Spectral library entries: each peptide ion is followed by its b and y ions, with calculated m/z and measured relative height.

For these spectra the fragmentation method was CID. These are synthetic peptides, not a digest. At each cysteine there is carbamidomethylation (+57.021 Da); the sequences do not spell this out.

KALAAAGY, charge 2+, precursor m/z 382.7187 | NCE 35
583.356=100.0 "b7" / 526.335=92.0 "b6" / 239.103=86.0 "y2" / 182.081=74.0 "y1" /
455.298=65.0 "b5" / 310.140=53.0 "y3" / 452.214=27.0 "y5" / 313.223=23.0 "b3" /
192.634=8.0 "b4 2+" / 565.298=7.0 "y6" / 200.139=6.0 "b2" / 292.182=6.0 "b7 2+" /
263.671=1.0 "b6 2+"

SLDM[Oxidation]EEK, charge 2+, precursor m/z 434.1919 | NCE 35
667.260=100.0 "y5" / 201.123=22.0 "b2" / 721.271=8.0 "b6" / 276.155=6.0 "y2" /
147.113=5.0 "y1" / 390.676=5.0 "y6 2+" / 552.233=5.0 "y4" / 592.228=5.0 "b5" /
405.198=4.0 "y3" / 316.150=3.0 "b3" / 334.134=2.0 "y5 2+"

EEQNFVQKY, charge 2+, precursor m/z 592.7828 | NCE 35
310.176=100.0 "y2" / 438.235=75.7 "y3" / 537.303=74.3 "y4" / 875.389=47.3 "b7" /
798.414=32.4 "y6" / 684.372=29.7 "y5" / 502.246=28.4 "b8 2+" / 747.331=23.0 "b6" /
182.081=17.6 "y1" / 463.740=14.9 "y7 2+" / 648.262=14.9 "b5" / 926.473=14.9 "y7" /
1003.484=10.8 "b8" / 259.092=4.1 "b2" / 387.151=4.1 "b3" / 501.194=4.1 "b4" /
528.261=2.7 "y8 2+"

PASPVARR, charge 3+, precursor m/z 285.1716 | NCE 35
378.727=100.0 "y7 2+" / 343.209=64.0 "y6 2+" / 299.693=10.0 "y5 2+" / 169.097=7.0 "b2" /
175.119=5.0 "y1" / 256.129=2.0 "b3" / 340.198=2.0 "b7 2+" / 402.257=1.0 "y3"

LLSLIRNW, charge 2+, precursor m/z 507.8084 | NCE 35
788.441=100.0 "y6" / 227.175=30.0 "b2" / 588.325=29.0 "y4" / 475.241=22.0 "y3" /
696.477=11.0 "b6" / 701.409=11.0 "y5" / 810.520=10.0 "b7" / 205.097=9.0 "y1" /
314.207=9.0 "b3" / 319.140=7.0 "y2" / 427.292=7.0 "b4" / 540.376=7.0 "b5" /
394.724=6.0 "y6 2+" / 405.763=4.0 "b7 2+" / 451.266=4.0 "y7 2+" / 901.525=2.0 "y7"

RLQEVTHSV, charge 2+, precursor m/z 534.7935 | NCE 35
476.254=100.0 "b8 2+" / 432.738=56.0 "b7 2+" / 727.410=31.0 "b6" / 626.362=18.0 "b5" /
864.469=13.0 "b7" / 527.294=12.0 "b4" / 342.177=7.0 "y3" / 443.225=7.0 "y4" /
205.118=5.0 "y2" / 364.208=2.0 "b6 2+" / 398.251=2.0 "b3" / 542.293=2.0 "y5" /
456.743=1.0 "y8 2+"

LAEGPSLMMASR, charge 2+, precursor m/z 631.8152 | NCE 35
539.755=100.0 "y10 2+" / 892.438=89.0 "y8" / 949.459=88.0 "y9" / 595.269=85.0 "y5" /
1078.502=37.0 "y10" / 464.229=36.0 "y4" / 575.273=33.0 "y11 2+" / 333.188=22.0 "y3" /
446.723=20.0 "y8 2+" / 668.361=19.0 "b7" / 799.402=19.0 "b8" / 371.193=17.0 "b4" /
708.353=16.0 "y6" / 262.151=14.0 "y2" / 314.171=14.0 "b3" / 475.233=13.0 "y9 2+" /
185.128=9.0 "b2" / 930.442=9.0 "b9" / 1001.479=9.0 "b10" / 795.385=6.0 "y7" /
555.277=5.0 "b6" / 1149.539=4.0 "y11" / 1088.511=3.0 "b11" / 468.245=2.0 "b5"